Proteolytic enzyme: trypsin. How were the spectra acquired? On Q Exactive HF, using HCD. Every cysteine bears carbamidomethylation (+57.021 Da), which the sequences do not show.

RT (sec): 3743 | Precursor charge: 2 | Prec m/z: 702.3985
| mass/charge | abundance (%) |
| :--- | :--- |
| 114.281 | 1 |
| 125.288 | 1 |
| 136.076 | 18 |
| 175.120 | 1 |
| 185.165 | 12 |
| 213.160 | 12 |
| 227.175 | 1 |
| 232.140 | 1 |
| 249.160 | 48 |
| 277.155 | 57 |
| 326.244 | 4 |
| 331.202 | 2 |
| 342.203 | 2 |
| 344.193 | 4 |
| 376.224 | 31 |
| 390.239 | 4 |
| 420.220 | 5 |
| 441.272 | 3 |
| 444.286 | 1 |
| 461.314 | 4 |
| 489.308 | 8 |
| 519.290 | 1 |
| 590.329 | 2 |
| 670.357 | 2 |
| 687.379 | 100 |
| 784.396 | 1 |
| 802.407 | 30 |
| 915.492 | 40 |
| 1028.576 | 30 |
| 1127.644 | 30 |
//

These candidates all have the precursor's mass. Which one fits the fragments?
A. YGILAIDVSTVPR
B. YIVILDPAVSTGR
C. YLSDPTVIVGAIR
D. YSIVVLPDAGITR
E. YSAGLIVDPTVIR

B. b and y ions matched to peaks: 1 for A, 14 for B, 3 for C, 1 for D and 1 for E.

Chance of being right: 99%
Annotation:
- 136.076: Imm-Y
- 175.120: y1
- 185.165: int IV-28
- 213.160: int IV
- 227.175: int IL
- 232.140: y2
- 249.160: a2
- 277.155: b2
- 326.244: int IVI
- 342.203: int ILD
- 344.193: y7^2
- 376.224: b3
- 420.220: y4
- 441.272: int VILD
- 461.314: a4
- 489.308: b4
- 519.290: y5
- 590.329: y6
- 670.357: y7-17
- 687.379: y7
- 784.396: y8-18
- 802.407: y8
- 915.492: y9
- 1028.576: y10
- 1127.644: y11